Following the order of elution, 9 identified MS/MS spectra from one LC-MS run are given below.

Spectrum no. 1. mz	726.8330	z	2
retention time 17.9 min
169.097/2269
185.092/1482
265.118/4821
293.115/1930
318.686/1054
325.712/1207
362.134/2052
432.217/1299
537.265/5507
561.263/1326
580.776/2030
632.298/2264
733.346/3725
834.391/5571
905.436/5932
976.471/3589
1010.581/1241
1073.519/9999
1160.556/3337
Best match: EYSPAATTAENGGGK, firm
Interpreted peaks:
169.097/2269 <int. PA>
185.092/1482 <int. SP>
265.118/4821 <a2>
293.115/1930 <b2>
318.686/1054 <?>
325.712/1207 <?>
362.134/2052 <b3-H2O>
432.217/1299 <y5>
537.265/5507 <y12(2+)>
561.263/1326 <y6>
580.776/2030 <y13(2+)>
632.298/2264 <y7>
733.346/3725 <y8>
834.391/5571 <y9>
905.436/5932 <y10>
976.471/3589 <y11>
1010.581/1241 <?>
1073.519/9999 <y12>
1160.556/3337 <y13>

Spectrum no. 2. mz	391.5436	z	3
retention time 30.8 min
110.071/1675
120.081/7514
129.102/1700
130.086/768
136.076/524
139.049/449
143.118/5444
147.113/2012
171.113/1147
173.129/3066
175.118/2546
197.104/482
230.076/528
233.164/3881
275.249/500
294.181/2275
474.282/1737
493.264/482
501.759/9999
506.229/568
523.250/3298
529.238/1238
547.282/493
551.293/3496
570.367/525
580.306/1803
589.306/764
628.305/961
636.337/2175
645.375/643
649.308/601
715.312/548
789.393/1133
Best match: AVGRAEDWIR, firm
Interpreted peaks:
110.071/1675 <?>
120.081/7514 <?>
129.102/1700 <?>
130.086/768 <?>
136.076/524 <?>
139.049/449 <?>
143.118/5444 <a2>
147.113/2012 <?>
171.113/1147 <b2>
173.129/3066 <?>
175.118/2546 <y1>
197.104/482 <?>
230.076/528 <?>
233.164/3881 <?>
275.249/500 <?>
294.181/2275 <?>
474.282/1737 <y3>
493.264/482 <?>
501.759/9999 <y8(2+)>
506.229/568 <?>
523.250/3298 <?>
529.238/1238 <?>
547.282/493 <?>
551.293/3496 <y9(2+)>
570.367/525 <?>
580.306/1803 <?>
589.306/764 <y4>
628.305/961 <?>
636.337/2175 <?>
645.375/643 <?>
649.308/601 <?>
715.312/548 <?>
789.393/1133 <y6>

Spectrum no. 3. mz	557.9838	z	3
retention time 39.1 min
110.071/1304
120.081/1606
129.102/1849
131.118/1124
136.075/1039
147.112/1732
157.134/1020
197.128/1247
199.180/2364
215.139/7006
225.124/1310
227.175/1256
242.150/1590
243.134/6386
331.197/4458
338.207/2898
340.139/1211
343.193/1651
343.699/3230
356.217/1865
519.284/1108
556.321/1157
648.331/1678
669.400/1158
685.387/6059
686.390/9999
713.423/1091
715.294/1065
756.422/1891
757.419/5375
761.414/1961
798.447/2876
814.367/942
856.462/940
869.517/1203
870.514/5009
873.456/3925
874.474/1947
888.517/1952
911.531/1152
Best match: RQTVALELLESERK, firm
Interpreted peaks:
110.071/1304 <?>
120.081/1606 <?>
129.102/1849 <y1-H2O>
131.118/1124 <?>
136.075/1039 <?>
147.112/1732 <y1>
157.134/1020 <?>
197.128/1247 <?>
199.180/2364 <?>
215.139/7006 <?>
225.124/1310 <?>
227.175/1256 <?>
242.150/1590 <?>
243.134/6386 <?>
331.197/4458 <?>
338.207/2898 <?>
340.139/1211 <?>
343.193/1651 <?>
343.699/3230 <?>
356.217/1865 <?>
519.284/1108 <y4>
556.321/1157 <b5>
648.331/1678 <y5>
669.400/1158 <b6>
685.387/6059 <y12-H2O(2+)>
686.390/9999 <?>
713.423/1091 <?>
715.294/1065 <?>
756.422/1891 <?>
757.419/5375 <?>
761.414/1961 <y6>
798.447/2876 <b7>
814.367/942 <?>
856.462/940 <?>
869.517/1203 <?>
870.514/5009 <?>
873.456/3925 <?>
874.474/1947 <?>
888.517/1952 <?>
911.531/1152 <b8>

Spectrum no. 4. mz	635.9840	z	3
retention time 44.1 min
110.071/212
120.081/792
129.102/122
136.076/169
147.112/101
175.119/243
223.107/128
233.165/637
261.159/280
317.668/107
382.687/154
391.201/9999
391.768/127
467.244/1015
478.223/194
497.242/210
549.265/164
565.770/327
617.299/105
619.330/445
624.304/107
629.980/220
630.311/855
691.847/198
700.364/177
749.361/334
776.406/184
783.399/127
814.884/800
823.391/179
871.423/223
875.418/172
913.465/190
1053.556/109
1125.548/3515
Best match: FLMDLRHPDFRESSR, firm
Interpreted peaks:
110.071/212 <imm(H)>
120.081/792 <imm(F)>
129.102/122 <?>
136.076/169 <?>
147.112/101 <?>
175.119/243 <y1>
223.107/128 <?>
233.165/637 <a2>
261.159/280 <b2>
317.668/107 <y5(2+)>
382.687/154 <y6-NH3(2+)>
391.201/9999 <y6(2+)>
391.768/127 <?>
467.244/1015 <?>
478.223/194 <y4>
497.242/210 <y8(2+)>
549.265/164 <y13(3+)>
565.770/327 <y9(2+)>
617.299/105 <y5-NH3>
619.330/445 <?>
624.304/107 <?>
629.980/220 <precursor-H2O(3+)>
630.311/855 <precursor-NH3(3+)>
691.847/198 <y11-NH3(2+)>
700.364/177 <y11(2+)>
749.361/334 <y12-NH3(2+)>
776.406/184 <b6>
783.399/127 <?>
814.884/800 <y13-NH3(2+)>
823.391/179 <y13(2+)>
871.423/223 <y14-NH3(2+)>
875.418/172 <?>
913.465/190 <b7>
1053.556/109 <?>
1125.548/3515 <b9>

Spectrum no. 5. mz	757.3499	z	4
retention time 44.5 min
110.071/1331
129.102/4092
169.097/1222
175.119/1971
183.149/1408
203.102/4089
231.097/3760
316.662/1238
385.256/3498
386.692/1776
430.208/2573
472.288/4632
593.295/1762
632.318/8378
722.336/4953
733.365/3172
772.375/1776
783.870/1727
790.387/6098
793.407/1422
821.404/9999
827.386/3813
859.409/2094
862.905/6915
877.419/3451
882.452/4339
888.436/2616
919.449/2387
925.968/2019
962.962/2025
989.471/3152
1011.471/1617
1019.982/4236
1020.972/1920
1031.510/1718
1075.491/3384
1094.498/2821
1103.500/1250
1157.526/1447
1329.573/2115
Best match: KYSDVEVPASVTGHSFASDGDSGTC[Carbamidomethyl]SPLR, good
Interpreted peaks:
110.071/1331 <imm(H)>
129.102/4092 <?>
169.097/1222 <int. PA>
175.119/1971 <y1>
183.149/1408 <?>
203.102/4089 <?>
231.097/3760 <?>
316.662/1238 <y5(2+)>
385.256/3498 <y3>
386.692/1776 <y7-H2O(2+)>
430.208/2573 <y8-H2O(2+)>
472.288/4632 <y4>
593.295/1762 <b5>
632.318/8378 <y5>
722.336/4953 <b6>
733.365/3172 <y6>
772.375/1776 <y7-H2O>
783.870/1727 <?>
790.387/6098 <y7>
793.407/1422 <a7>
821.404/9999 <b7>
827.386/3813 <?>
859.409/2094 <y8-H2O>
862.905/6915 <?>
877.419/3451 <y8>
882.452/4339 <?>
888.436/2616 <b17(2+)>
919.449/2387 <?>
925.968/2019 <?>
962.962/2025 <?>
989.471/3152 <b19(2+)>
1011.471/1617 <?>
1019.982/4236 <?>
1020.972/1920 <?>
1031.510/1718 <?>
1075.491/3384 <b21(2+)>
1094.498/2821 <y22-H2O(2+)>
1103.500/1250 <y22(2+)>
1157.526/1447 <?>
1329.573/2115 <?>

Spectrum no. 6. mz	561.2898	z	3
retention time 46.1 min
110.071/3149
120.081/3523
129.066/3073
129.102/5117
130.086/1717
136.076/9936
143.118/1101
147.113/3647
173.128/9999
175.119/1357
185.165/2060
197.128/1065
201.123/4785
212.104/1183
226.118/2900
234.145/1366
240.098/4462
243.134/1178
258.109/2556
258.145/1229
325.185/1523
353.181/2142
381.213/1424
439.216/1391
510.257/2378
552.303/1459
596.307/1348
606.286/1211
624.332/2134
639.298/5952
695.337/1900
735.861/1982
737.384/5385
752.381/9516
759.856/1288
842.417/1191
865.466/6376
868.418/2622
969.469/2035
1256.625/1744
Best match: TVPQSSLTMGQLYEK, good
Interpreted peaks:
110.071/3149 <?>
120.081/3523 <?>
129.066/3073 <?>
129.102/5117 <y1-H2O>
130.086/1717 <y1-NH3>
136.076/9936 <imm(Y)>
143.118/1101 <?>
147.113/3647 <y1>
173.128/9999 <a2>
175.119/1357 <?>
185.165/2060 <?>
197.128/1065 <?>
201.123/4785 <b2>
212.104/1183 <?>
226.118/2900 <?>
234.145/1366 <?>
240.098/4462 <?>
243.134/1178 <?>
258.109/2556 <?>
258.145/1229 <y2-H2O>
325.185/1523 <int. VPQ>
353.181/2142 <?>
381.213/1424 <?>
439.216/1391 <y3>
510.257/2378 <?>
552.303/1459 <y4>
596.307/1348 <?>
606.286/1211 <?>
624.332/2134 <?>
639.298/5952 <?>
695.337/1900 <?>
735.861/1982 <?>
737.384/5385 <y6>
752.381/9516 <?>
759.856/1288 <?>
842.417/1191 <?>
865.466/6376 <?>
868.418/2622 <y7>
969.469/2035 <y8>
1256.625/1744 <y11>

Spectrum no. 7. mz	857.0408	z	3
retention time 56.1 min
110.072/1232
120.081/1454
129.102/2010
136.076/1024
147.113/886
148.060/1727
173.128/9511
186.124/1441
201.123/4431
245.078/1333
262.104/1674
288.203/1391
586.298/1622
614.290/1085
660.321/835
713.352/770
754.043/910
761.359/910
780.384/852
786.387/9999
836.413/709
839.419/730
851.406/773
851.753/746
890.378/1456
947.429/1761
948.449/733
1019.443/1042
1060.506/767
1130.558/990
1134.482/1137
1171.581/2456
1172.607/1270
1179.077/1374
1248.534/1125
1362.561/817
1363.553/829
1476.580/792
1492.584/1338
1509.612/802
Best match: SLGDSSLATDLPSAKDDFEEDNNE, good
Interpreted peaks:
110.072/1232 <?>
120.081/1454 <imm(F)>
129.102/2010 <?>
136.076/1024 <?>
147.113/886 <?>
148.060/1727 <y1>
173.128/9511 <a2>
186.124/1441 <?>
201.123/4431 <b2>
245.078/1333 <y2-NH3>
262.104/1674 <y2>
288.203/1391 <?>
586.298/1622 <?>
614.290/1085 <?>
660.321/835 <b7>
713.352/770 <b8-H2O>
754.043/910 <?>
761.359/910 <?>
780.384/852 <?>
786.387/9999 <?>
836.413/709 <?>
839.419/730 <?>
851.406/773 <?>
851.753/746 <?>
890.378/1456 <?>
947.429/1761 <b10>
948.449/733 <?>
1019.443/1042 <?>
1060.506/767 <b11>
1130.558/990 <?>
1134.482/1137 <?>
1171.581/2456 <?>
1172.607/1270 <?>
1179.077/1374 <?>
1248.534/1125 <?>
1362.561/817 <?>
1363.553/829 <?>
1476.580/792 <?>
1492.584/1338 <y13-NH3>
1509.612/802 <y13>

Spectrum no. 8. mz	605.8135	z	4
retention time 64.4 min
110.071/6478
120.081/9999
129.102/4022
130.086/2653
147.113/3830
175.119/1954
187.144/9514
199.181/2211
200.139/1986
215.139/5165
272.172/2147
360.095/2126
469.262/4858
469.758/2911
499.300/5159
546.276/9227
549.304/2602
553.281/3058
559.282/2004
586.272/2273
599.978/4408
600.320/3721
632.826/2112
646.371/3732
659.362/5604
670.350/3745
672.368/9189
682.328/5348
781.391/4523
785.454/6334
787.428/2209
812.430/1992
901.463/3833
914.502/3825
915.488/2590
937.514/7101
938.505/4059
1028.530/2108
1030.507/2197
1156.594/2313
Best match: TLMAQIDGVNLAANNLVESGHPR, good
Interpreted peaks:
110.071/6478 <imm(H)>
120.081/9999 <?>
129.102/4022 <?>
130.086/2653 <?>
147.113/3830 <?>
175.119/1954 <y1>
187.144/9514 <a2>
199.181/2211 <?>
200.139/1986 <?>
215.139/5165 <b2>
272.172/2147 <y2>
360.095/2126 <?>
469.262/4858 <?>
469.758/2911 <?>
499.300/5159 <?>
546.276/9227 <?>
549.304/2602 <?>
553.281/3058 <y5>
559.282/2004 <?>
586.272/2273 <?>
599.978/4408 <?>
600.320/3721 <?>
632.826/2112 <y12(2+)>
646.371/3732 <?>
659.362/5604 <?>
670.350/3745 <?>
672.368/9189 <?>
682.328/5348 <y6>
781.391/4523 <y7>
785.454/6334 <?>
787.428/2209 <?>
812.430/1992 <?>
901.463/3833 <?>
914.502/3825 <?>
915.488/2590 <?>
937.514/7101 <?>
938.505/4059 <y18(2+)>
1028.530/2108 <?>
1030.507/2197 <?>
1156.594/2313 <b11>

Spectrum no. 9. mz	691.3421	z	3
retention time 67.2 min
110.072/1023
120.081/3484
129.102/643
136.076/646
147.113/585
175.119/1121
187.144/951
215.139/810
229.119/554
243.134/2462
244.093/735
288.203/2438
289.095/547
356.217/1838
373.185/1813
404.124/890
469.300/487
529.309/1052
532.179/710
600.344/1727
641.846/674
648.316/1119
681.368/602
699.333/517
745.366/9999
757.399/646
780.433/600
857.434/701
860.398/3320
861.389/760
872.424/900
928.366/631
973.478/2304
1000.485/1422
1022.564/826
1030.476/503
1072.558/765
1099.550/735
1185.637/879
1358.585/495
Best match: IELLC[Carbamidomethyl]QDQVLDPNMDLR, firm
Interpreted peaks:
110.072/1023 <?>
120.081/3484 <?>
129.102/643 <?>
136.076/646 <?>
147.113/585 <?>
175.119/1121 <y1>
187.144/951 <?>
215.139/810 <a2>
229.119/554 <int. LD>
243.134/2462 <b2>
244.093/735 <int. QD>
288.203/2438 <y2>
289.095/547 <int. C[Carbamidomethyl]Q>
356.217/1838 <b3>
373.185/1813 <y6(2+)>
404.124/890 <int. C[Carbamidomethyl]QD>
469.300/487 <b4>
529.309/1052 <?>
532.179/710 <int. C[Carbamidomethyl]QDQ>
600.344/1727 <?>
641.846/674 <?>
648.316/1119 <y5>
681.368/602 <?>
699.333/517 <?>
745.366/9999 <y6>
757.399/646 <b6>
780.433/600 <?>
857.434/701 <?>
860.398/3320 <y7>
861.389/760 <?>
872.424/900 <b7>
928.366/631 <?>
973.478/2304 <y8>
1000.485/1422 <b8>
1022.564/826 <?>
1030.476/503 <?>
1072.558/765 <y9>
1099.550/735 <b9>
1185.637/879 <?>
1358.585/495 <?>

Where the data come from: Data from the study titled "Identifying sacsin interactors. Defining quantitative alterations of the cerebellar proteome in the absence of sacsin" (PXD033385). Species in the dataset: Homo sapiens and Mus musculus. Sample details: strain: C57BL/6; material: cerebellum; genotype: Sacs knockout; extract: whole tissue lysate (8 M urea); method: Orbitrap Exploris 480. Peptides were generated by digestion with trypsin. Method used for fragmentation: HCD.